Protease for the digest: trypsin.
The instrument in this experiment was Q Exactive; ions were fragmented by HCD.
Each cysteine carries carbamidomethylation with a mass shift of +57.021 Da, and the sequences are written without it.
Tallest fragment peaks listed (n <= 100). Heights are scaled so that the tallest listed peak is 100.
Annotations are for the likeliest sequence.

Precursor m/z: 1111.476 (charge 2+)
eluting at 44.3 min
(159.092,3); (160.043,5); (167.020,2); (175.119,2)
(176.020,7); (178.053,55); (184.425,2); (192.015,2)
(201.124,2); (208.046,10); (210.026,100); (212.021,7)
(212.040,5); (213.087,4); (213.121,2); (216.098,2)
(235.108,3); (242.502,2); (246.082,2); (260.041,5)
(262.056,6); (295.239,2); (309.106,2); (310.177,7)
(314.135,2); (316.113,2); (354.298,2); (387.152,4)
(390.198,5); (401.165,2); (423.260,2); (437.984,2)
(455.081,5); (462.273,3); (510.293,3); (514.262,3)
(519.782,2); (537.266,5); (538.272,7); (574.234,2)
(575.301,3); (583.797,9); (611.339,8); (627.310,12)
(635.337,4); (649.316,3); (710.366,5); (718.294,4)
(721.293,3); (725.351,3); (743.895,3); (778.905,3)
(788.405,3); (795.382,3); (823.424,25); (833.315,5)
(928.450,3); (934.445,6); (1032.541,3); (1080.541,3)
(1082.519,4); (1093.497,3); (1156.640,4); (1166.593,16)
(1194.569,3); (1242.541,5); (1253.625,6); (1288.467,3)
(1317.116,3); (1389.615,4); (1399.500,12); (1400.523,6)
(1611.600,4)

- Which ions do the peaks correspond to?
  310.177: y2 +YK
423.260: y3 +L
510.293: y4 +S
611.339: y5 +T
823.424: y7 +PD
1082.519: y9 +MQ
1242.541: y10 +C
1389.615: y11 +F
718.294: b6
833.315: b7 +D
1399.500: b11
1611.600: b13 +PD
934.445: y8-NH3
213.121: b2-NH3

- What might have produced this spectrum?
  KTEEDDDFCMQPDTSLYK
ID confidence: 90%

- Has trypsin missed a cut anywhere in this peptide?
  1: after K1.

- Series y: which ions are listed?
  y2, y3, y4, y5, y7, y9, y10 and y11.

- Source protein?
  Coilin (COIL, Q8RWK8), residues 472 to 489.